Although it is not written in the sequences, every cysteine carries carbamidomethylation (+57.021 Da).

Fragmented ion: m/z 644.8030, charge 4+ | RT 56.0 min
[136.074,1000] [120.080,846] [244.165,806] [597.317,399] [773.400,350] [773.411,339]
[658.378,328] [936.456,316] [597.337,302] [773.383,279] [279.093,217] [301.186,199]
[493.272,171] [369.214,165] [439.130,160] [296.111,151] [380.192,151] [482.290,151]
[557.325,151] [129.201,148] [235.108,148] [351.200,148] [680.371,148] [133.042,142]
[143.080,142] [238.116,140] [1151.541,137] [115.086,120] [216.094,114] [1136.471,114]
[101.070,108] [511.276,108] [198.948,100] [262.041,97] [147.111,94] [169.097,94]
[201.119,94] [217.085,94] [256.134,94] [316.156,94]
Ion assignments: 147.111 is y1 +K | 244.165 is y2 +P | 557.325 is y5 +VDV | 658.378 is y6 +T | 773.400 is y7 +D | 936.456 is y8 +Y | 1151.541 is y10 +SQ | 143.080 is b2 +AA | 511.276 is b6 | 380.192 is b5-H2O | 493.272 is b6-H2O | 115.086 is a2 | 169.097 is internal AP | 201.119 is internal SI | 216.094 is internal SQ | 235.108 is internal FS | 279.093 is internal YD | 369.214 is internal PASI | 439.130 is internal CYD | 482.290 is internal PASIL | 597.317 is internal PASILD | 101.070 is Q immonium | 120.080 is F immonium | 133.042 is C(cam) immonium | 136.074 is Y immonium
Suggested sequence: AAPASILDTCYDFSQYDTVDVPK 0.90
PTMs: only the fixed ones
Formula: C114H170N26O40S
Precursor mass error: +1.6 ppm
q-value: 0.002
Precursor neutral mass: 2575.183 Da

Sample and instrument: Sampled organism(s): Vitis vinifera. Conditions of this sample: material: leaf apoplastic fluid; extract: apoplastic proteins, methanol/ammonium acetate precipitated, in-gel trypsin digest. The proteins had been digested by trypsin. Spectrometer: TripleTOF 6600.